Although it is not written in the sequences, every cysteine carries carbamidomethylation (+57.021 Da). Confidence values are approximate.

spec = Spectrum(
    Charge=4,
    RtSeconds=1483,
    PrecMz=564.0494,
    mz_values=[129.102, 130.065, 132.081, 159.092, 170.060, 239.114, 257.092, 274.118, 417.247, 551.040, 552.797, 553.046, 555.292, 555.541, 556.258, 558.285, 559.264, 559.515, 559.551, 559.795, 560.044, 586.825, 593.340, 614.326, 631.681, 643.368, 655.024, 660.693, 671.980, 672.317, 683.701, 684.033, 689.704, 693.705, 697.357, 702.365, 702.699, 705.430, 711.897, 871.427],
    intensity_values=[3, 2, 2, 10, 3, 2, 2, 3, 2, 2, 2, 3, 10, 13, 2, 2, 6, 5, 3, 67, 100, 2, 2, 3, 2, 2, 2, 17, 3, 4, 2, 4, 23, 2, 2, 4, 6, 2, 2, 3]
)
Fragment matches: 705.430 y6, 417.247 y7^2, 586.825 y10^2, 643.368 y11^2, 711.897 y12^2, 593.340 y15^3, 631.681 y16^3, 660.693 y17^3, 689.704 y18^3, 274.118 b2, 129.102 y1-H2O, 559.551 prec-H2O^4, 559.795 prec-NH3^4, 239.114 int. TH, 159.092 immonium W, 560.044 prec-NH3^4 isotope
Matches:
- WSSDLNKHLTTHQGIKPYK [0.99]
Mods: none | Elemental formula: C102H157N29O29 | Theoretical neutral mass: 2252.1702 Da | Explained intensity: 73% | Observed mass: 2252.168 Da | Order not fixed by the main ion series: L5-K7, T10-H12, G14-K19

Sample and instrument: The sample: run type: standard. Fragmented by HCD. These are synthetic peptides, not a digest.